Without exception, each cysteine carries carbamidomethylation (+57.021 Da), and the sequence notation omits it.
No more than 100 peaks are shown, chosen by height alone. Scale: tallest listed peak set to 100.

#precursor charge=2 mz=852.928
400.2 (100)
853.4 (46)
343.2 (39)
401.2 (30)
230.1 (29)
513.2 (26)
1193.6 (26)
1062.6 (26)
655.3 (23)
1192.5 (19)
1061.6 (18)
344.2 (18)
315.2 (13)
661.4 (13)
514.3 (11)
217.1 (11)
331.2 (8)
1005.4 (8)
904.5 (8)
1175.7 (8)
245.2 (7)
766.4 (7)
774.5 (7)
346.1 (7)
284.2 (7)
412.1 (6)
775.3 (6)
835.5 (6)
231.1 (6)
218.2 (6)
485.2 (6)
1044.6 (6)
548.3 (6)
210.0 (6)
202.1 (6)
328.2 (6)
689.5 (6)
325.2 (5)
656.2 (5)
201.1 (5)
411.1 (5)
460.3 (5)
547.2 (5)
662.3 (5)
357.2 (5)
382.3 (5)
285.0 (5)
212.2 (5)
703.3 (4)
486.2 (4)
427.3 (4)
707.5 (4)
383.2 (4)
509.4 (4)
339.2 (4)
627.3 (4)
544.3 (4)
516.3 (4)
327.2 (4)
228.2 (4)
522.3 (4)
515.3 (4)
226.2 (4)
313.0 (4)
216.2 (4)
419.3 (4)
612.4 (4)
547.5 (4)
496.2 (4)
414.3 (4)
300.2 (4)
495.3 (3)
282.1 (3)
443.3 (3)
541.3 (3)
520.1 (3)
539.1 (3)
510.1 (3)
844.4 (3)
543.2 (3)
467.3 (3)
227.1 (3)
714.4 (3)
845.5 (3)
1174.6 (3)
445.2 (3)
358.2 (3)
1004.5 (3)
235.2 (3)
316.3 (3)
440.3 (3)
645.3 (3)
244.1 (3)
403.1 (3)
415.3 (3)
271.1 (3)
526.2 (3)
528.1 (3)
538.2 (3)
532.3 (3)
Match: [+43.0058]-GELGIMGTELNSELAK
Confidence in the match: good, 85%
Elemental formula: C71H121N19O27S
Theoretical neutral mass: 1703.8400 Da
Intensity explained: 43%
Backbone bonds with an ion: 11 of 15
Peak identities: 218.2: y2 +AK | 331.2: y3 +L | 460.3: y4 +E | 661.4: y6 +NS | 774.5: y7 +L | 1004.5: y9 +TE | 1061.6: y10 +G | 1192.5: y11 +M | 230.1: b2 +[+43.0058]-GE | 343.2: b3 +L | 400.2: b4 +G | 513.2: b5 +I | 201.1: y2-17 | 1174.6: y11-18 | 325.2: b3-18 | 495.3: b5-18 | 202.1: a2 | 315.2: a3 | 401.2: b4 isotope | 514.3: b5 isotope | 662.3: y6 isotope

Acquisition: For digestion, trypsin was used. Fragmented using HCD. Expect fragment mass errors of up to 0.5 m/z.